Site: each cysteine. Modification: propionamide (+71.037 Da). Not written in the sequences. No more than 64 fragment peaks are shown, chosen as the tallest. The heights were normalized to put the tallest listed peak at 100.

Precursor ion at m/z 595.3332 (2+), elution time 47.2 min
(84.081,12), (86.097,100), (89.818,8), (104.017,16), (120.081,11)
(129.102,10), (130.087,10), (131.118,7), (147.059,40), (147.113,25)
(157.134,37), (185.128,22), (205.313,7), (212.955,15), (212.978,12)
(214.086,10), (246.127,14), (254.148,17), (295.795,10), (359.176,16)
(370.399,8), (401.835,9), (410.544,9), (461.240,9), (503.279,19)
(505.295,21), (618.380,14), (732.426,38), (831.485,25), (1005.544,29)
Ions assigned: 147.113 (y1), 505.295 (y5), 618.380 (y6), 732.426 (y7), 831.485 (y8), 1005.544 (y9), 503.279 (y9++), 185.128 (b2), 359.176 (b3), 129.102 (y1-H2O), 130.087 (y1-NH3), 157.134 (a2), 84.081 (imm(K-NH3)), 86.097 (imm(L/I))
Leading candidate: LACVNISASLK - confident, 99%
Chemical formula: C51H92N14O16S | Bonds covered: 6 of 10 | Source protein: Ganglioside GM2 activator (GM2A, E1BI28) | Residues: 171-181 | Order not shown by the fragments: L1-A2, S7-L10

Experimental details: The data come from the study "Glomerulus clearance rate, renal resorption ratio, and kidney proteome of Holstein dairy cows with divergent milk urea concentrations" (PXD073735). The material is from Bos taurus. Recorded for this sample: strain: German Holstein; material: kidney cortex and medulla; medium: total mixed ration, 15% crude protein. Enzyme used for proteolysis: trypsin. Instrument | Q Exactive HF.